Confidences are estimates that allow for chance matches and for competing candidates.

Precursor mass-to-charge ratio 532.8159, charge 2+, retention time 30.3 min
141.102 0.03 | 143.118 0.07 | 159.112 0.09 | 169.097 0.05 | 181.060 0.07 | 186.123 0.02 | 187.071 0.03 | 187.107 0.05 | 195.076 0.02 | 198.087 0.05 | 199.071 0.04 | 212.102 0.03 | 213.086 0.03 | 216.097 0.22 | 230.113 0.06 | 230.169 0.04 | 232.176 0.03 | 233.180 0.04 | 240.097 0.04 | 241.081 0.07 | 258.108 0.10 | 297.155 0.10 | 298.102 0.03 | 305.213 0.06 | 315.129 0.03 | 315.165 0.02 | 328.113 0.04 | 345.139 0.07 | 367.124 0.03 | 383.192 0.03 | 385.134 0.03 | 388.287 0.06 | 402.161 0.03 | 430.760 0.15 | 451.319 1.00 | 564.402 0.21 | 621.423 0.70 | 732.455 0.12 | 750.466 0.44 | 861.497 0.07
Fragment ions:
y(1)+	451.32
y(2)+	564.40
y(3)+	621.42
y(4)+	750.47
b(2)+	187.11
b(3)+	315.17
y(4)-H2O+	732.46
y(5)-NH3+	861.50
y(5)-H2O++	430.76
b(2)-H2O+	169.10
b(3)-H2O+	297.16
a(2)+	159.11
internal-EG	187.07
internal-SQ-H2O	198.09
internal-SQ	216.10
internal-QE-CO	230.11
internal-QE-H2O	240.10
internal-QE	258.11
internal-QEG	315.13
internal-SQE	345.14
internal-SQEG	402.16
intact tag	305.21
Peptide call: VSQEGLK[+304.2071]
Estimated confidence: 0.98
Not ruled out: -
Modified residues: a TMTpro tag on K7
Calculated mass: 1063.6198 Da
Precursor error: -2.4 ppm
Explained intensity: 84%
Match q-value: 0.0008
Observed mass: 1063.617 Da
Residues the ladder does not order: V1-S2

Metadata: Sample organism: Homo sapiens. Proteolysis was carried out with trypsin. The instrument in this experiment was Orbitrap Exploris 480; ions were fragmented by HCD.